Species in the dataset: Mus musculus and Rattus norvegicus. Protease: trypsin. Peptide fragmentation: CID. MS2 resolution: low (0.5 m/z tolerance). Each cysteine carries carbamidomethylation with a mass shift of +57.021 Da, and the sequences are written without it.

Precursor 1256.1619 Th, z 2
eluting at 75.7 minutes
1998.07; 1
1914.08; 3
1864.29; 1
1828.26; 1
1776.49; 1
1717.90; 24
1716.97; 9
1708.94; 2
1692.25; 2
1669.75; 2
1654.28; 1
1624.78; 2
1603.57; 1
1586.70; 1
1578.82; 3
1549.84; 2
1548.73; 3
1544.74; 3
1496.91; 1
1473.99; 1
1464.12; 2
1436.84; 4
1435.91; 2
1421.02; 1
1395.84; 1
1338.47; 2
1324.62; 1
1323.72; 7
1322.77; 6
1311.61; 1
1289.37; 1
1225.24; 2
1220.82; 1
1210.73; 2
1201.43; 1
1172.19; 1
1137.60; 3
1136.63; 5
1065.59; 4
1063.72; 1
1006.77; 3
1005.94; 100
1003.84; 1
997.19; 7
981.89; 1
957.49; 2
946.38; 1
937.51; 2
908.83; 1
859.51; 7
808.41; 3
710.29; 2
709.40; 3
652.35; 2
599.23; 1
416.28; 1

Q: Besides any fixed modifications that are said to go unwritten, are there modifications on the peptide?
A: Yes, the following: acetylation on the N-terminus.

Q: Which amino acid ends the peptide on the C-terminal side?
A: Residue: arginine (R).

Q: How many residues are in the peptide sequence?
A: 23 residues in total.

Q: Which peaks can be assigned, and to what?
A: 416.28 = y4, 652.35 = y6, 709.40 = y7, 808.41 = y8, 937.51 = y9, 1005.94 = y19++, 1065.59 = y10, 1136.63 = y11, 1137.60 = y11 13C, 1322.77 = y12, 1435.91 = y13, 1548.73 = y14, 1549.84 = y14 13C, 1716.97 = y16

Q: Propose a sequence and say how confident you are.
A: [Acetyl]-MVNDPPVPALLWAQEVGHVLAGR
Estimated probability: 99%
Alternatives: none in contention

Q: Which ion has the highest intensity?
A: Ion: y19++. m/z: 1005.94. Corresponds to the last 19 residues (PPVPALLWAQEVGHVLAGR), charge 2+.

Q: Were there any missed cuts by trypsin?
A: No site was missed.

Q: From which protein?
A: Seipin (Bscl2, Q9Z2E9, Mus musculus), residues 1 to 23; it is shared, with other genes numbering 1.

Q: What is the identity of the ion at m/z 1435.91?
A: The peak at m/z 1435.91 is assigned to y13, which represents the last 13 residues (LWAQEVGHVLAGR), charge 1+.